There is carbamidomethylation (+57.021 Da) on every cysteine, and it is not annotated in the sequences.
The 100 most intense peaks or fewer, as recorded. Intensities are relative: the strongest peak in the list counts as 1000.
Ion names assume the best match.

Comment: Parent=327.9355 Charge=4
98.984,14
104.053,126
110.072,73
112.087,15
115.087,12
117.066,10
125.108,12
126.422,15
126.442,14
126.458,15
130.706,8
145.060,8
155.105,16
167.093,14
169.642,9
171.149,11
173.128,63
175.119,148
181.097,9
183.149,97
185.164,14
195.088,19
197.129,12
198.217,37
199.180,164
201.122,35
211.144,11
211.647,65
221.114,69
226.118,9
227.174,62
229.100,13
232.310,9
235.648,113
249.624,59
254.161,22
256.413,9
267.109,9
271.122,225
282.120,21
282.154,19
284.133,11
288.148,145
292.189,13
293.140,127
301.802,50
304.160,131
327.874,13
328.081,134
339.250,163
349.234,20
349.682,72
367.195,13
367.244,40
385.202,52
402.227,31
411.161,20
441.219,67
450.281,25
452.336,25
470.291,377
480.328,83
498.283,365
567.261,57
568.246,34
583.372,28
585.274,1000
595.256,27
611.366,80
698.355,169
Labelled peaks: 175.119 is y(1) +R; 304.160 is y(2) +E; 441.219 is y(3) +H; 221.114 is y(3)++; 249.624 is y(4)++ +G; 585.274 is y(5) +S; 293.140 is y(5)++; 698.355 is y(6) +L; 349.682 is y(6)++; 288.148 is b(2) +MR; 385.202 is b(3) +P; 498.283 is b(4) +I; 611.366 is b(5) +L; 567.261 is y(5)-H2O; 568.246 is y(5)-NH3; 284.133 is y(5)-H2O++; 271.122 is b(2)-NH3; 367.195 is b(3)-H2O; 470.291 is a(4); 583.372 is a(5); 117.066 is internal SG-CO; 145.060 is internal SG; 167.093 is internal GH-CO; 173.128 is internal LS-CO; 183.149 is internal PI-CO; 195.088 is internal GH; 199.180 is internal IL-CO; 201.122 is internal LS; 211.144 is internal PI; 227.174 is internal IL; 254.161 is internal RP; 267.109 is internal HE; 282.120 is internal SGH; 367.244 is internal RPI; 411.161 is internal SGHE; 480.328 is internal RPIL; 104.053 is imm. M; 110.072 is imm. H; 112.087 is imm. R-NH3
What it could be:
  MRPILLSGHER	confident
Modified residues: none
Formula: C56H97N19O15S
Calculated monoisotopic mass: 1307.7132 Da
Share of listed intensity explained: 81%
Bonds covered: 9 of 10
Taxon: Sordaria macrospora
Observed mass: 1307.713 Da

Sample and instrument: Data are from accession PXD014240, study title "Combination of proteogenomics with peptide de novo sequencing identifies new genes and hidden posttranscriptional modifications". Origin (species): Sordaria macrospora. Recorded for this sample: strain: R19027 (wild type); genotype: wild type; genome: PRJNA391581; material: mycelium; time: 7 days; medium: BMM liquid medium; method: trypsin digestion, pH 8. Protease used: trypsin.